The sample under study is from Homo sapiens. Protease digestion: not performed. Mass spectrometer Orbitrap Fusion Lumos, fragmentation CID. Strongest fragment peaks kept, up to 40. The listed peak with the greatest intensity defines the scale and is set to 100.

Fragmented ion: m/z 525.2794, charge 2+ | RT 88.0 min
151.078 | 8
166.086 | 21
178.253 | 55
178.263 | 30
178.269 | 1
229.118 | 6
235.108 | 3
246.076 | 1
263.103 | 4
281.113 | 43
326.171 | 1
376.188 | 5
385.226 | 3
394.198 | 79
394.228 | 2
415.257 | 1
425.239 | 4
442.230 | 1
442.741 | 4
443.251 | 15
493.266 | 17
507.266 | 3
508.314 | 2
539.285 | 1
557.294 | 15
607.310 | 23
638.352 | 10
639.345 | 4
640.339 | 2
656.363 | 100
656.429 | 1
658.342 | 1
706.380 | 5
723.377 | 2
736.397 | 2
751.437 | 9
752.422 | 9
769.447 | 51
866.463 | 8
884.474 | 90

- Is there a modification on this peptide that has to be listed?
  No, there is none to report.

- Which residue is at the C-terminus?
  Phenylalanine, symbol F.

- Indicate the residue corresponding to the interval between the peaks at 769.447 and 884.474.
  Gap: 115.027 | Match: aspartate (D) | Residue mass: 115.027

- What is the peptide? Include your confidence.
  ETIVNVLDF
P(correct): 99%

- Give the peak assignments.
  y1 (166.086); internal LD (229.118); y2-18 (263.103); y2 (281.113); b3-18 (326.171); y3-18 (376.188); y3 (394.198); a4 (415.257); b4-18 (425.239); internal NVLD (442.230); b4 (443.251); y4 (493.266); b5-18 (539.285); b5 (557.294); y5 (607.310); b6-18 (638.352); b6 (656.363); y6 (706.380); b7-18 (751.437); b7-17 (752.422); b7 (769.447); b8-18 (866.463); b8 (884.474)

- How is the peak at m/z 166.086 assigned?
  The signal at m/z 166.086 is annotated y1: the last residue (F), charge 1+.

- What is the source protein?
  Disco-interacting protein 2 homolog B (DIP2B, Q9P265), residues 553 to 561 (other genes whose proteins hold it: 1).